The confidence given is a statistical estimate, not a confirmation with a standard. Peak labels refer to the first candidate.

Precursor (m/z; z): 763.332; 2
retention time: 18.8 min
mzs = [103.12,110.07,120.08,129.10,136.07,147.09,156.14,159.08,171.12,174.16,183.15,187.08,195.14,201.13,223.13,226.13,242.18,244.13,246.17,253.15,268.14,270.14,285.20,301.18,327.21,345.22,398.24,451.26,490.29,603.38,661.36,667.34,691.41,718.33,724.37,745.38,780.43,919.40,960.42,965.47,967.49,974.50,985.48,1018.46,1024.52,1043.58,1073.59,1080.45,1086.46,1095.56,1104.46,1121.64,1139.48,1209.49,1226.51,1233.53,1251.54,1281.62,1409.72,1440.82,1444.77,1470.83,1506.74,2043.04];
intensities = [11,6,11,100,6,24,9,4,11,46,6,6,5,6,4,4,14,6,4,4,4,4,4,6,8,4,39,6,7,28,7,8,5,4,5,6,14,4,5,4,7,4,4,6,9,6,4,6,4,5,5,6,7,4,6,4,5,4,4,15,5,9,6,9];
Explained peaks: 110.07 (H immonium); 120.08 (F immonium); 136.07 (Y immonium); 919.40 (y8); 960.42 (b9); 1086.46 (b11-H2O); 1104.46 (b11); 1139.48 (y10); 1209.49 (y11-NH3); 1226.51 (y11); 1233.53 (b12-H2O); 1251.54 (b12)
Shortlist:
1. ADLSGYTHDGSFQQ (0.80)
Observed mass: 1524.649 Da

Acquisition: Digestion: trypsin.